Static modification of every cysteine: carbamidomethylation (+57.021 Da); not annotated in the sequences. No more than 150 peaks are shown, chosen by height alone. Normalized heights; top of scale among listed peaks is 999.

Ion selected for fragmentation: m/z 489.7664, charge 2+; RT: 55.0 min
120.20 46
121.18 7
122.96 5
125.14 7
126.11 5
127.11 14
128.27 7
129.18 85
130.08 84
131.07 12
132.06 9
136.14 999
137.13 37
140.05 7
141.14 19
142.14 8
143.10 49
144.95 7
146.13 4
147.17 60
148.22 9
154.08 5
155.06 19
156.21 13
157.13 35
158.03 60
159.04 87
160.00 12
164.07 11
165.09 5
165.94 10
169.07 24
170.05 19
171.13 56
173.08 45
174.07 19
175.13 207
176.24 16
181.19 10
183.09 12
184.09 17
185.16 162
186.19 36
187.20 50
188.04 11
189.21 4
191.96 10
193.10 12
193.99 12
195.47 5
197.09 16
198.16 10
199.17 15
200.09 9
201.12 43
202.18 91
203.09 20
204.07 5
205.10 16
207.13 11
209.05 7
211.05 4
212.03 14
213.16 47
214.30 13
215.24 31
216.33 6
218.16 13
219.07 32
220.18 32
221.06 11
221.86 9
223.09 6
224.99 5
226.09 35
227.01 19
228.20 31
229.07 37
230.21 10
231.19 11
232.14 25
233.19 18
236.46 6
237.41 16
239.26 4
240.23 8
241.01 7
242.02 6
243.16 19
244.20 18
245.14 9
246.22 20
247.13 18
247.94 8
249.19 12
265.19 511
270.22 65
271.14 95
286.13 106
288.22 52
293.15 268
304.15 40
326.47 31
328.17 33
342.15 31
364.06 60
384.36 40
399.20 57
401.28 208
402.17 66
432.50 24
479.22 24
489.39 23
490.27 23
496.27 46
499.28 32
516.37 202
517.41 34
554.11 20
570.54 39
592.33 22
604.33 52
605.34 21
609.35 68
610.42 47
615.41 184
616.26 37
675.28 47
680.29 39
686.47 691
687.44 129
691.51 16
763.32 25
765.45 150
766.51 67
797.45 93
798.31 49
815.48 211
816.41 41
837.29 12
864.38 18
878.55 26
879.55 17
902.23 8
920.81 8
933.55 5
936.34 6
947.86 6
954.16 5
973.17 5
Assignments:
175.13,y1
288.22,y2
401.28,y3
516.37,y4
615.41,y5
686.47,y6
815.48,y7
293.15,b2
157.13,y1-H2O
270.22,y2-H2O
271.14,y2-NH3
384.36,y3-NH3
499.28,y4-NH3
797.45,y7-H2O
265.19,a2
402.17,y3 isotope
517.41,y4 isotope
616.26,y5 isotope
687.44,y6 isotope
798.31,y7-H2O isotope
816.41,y7 isotope
Best candidate: YEAVDILR, probability 0.99
Modified residues: none
Monoisotopic mass: 977.5182 Da
Explained intensity: 43%
From protein: Formyl-CoA:oxalate CoA-transferase (frc, I7G1A9)
Taxon: Mycolicibacterium smegmatis
Neutral mass: 977.518 Da

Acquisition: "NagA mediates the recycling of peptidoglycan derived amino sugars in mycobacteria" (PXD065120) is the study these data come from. The sample under study is from Mycolicibacterium smegmatis. Sample conditions: material: whole cells; medium: Middlebrook 7H9; time: mid-exponential phase (OD600 0.8); genotype: nagA deletion mutant. Digestion was done with trypsin. Instrument | Orbitrap Fusion. Fragment m/z values are accurate only to about 0.5.